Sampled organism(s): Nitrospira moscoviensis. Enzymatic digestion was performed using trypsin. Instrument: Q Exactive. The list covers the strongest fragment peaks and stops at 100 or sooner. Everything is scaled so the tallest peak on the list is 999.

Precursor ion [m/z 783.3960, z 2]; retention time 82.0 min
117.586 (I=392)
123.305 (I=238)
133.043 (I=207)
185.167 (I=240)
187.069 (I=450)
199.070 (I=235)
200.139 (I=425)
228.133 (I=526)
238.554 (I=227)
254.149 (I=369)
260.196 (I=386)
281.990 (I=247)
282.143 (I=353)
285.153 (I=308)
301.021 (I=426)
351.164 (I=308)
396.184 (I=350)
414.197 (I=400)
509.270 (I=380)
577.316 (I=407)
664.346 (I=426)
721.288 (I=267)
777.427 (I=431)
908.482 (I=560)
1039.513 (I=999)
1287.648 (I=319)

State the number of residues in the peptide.
It has 14 residues.

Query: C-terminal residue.
It is lysine (K).

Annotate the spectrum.
260.196 y2 +IK, 577.316 y5 +TSE, 664.346 y6 +S, 777.427 y7 +I, 908.482 y8 +M, 1039.513 y9 +M, 187.069 b2 +EG, 414.197 b4 +IN, 282.143 b3-H2O, 396.184 b4-H2O, 509.270 b5-H2O, 200.139 internal IN-CO, 228.133 internal IN, 285.153 internal GIN

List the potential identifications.
EGINIMMISTSEIK
Assignment confidence: 0.99

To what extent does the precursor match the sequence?
Since the calculated m/z is 783.3993, the error works out to -4.2 ppm.